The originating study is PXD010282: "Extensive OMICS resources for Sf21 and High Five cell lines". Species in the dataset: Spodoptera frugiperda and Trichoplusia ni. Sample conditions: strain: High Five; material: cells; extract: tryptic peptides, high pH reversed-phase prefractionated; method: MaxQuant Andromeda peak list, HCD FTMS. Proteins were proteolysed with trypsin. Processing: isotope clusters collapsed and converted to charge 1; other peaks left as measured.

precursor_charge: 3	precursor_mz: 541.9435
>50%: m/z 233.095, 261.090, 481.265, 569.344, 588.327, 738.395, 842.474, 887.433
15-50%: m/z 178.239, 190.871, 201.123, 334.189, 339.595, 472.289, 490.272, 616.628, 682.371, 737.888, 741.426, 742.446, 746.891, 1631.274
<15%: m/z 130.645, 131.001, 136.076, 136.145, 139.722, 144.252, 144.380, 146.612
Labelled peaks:
  472.289 y4
  569.344 y5
  741.426 y7
  842.474 y8
  490.272 y9^2
  588.327 y11^2
  682.371 y13^2
  746.891 y14^2
  261.090 b2
  481.265 y9-18^2
  737.888 y14-18^2
  233.095 a2
  201.123 LS internal
  334.189 PVH internal
Candidate: METSPVHTATPPLSR
Confidence: near certain
Formula: C69H114N20O23S
Calculated monoisotopic mass: 1622.8086 Da
Error: +0.0 ppm
Intensity explained: 67%
Bonds covered: 8 of 14
Protein match: Proline-rich protein 36-like (LOC113502766, A0A7E5WHQ9)
Protein positions: 164-178
Observed mass: 1622.809 Da